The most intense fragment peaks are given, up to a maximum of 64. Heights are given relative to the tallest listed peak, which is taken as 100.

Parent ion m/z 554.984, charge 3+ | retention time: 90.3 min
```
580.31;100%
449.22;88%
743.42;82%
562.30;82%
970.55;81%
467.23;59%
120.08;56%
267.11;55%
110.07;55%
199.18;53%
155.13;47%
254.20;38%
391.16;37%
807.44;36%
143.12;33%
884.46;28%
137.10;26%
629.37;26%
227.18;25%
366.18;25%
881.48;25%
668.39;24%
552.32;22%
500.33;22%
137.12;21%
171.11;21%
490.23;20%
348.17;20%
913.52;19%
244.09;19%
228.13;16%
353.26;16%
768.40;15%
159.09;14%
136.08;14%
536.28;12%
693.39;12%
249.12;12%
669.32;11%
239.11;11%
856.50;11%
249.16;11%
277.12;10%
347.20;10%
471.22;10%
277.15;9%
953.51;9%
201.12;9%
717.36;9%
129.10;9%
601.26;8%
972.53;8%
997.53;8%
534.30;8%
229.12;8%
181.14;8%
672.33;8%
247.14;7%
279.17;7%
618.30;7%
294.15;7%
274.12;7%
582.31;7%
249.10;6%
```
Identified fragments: {"y1": 155.13, "y2": 254.20, "y3": 353.26, "y4": 500.33, "y5": 629.37, "y6": 743.42, "y7": 856.50, "y8": 913.52, "y9": 970.55, "b2": 267.11, "b3": 366.18, "b4": 467.23, "b5": 580.31, "b6": 693.39, "b6++": 347.20, "b8": 807.44, "b11++": 582.31, "y1-H2O": 137.12, "y9-NH3": 953.51, "b2-H2O": 249.10, "b3-H2O": 348.17, "b4-H2O": 449.22, "b5-H2O": 562.30, "a2": 239.11, "a5": 552.32, "internal LG-CO": 143.12, "internal LG": 171.11, "internal IL-CO": 199.18, "internal VT": 201.12, "internal IL": 227.18, "internal LN": 228.13, "internal EV": 229.12, "internal NE": 244.09, "internal FV": 247.14, "internal EF-CO": 249.12, "internal EF": 277.12, "internal NEF": 391.16, "internal NEFV": 490.23, "immonium H": 110.07, "immonium F": 120.08}
Suggested sequence: HEVTILGGLNEFVVK[Label:13C(6)15N(2)] (confidence 0.99)
Cleavages seen: 13 of 14; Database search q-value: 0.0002; From protein: Ubiquitin-conjugating enzyme E2 H (UBE2H, P62256); Position in protein: 23-37; Protein's organism: Homo sapiens; Observed mass: 1661.930 Da

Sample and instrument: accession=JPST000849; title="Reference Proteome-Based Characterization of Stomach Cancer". The sample was taken from Homo sapiens. Sample details: strain: SNU-16; material: cells; health: stomach cancer; fraction: fraction 6. Enzymatic digestion was performed using trypsin. Acquired on Q Exactive with HCD.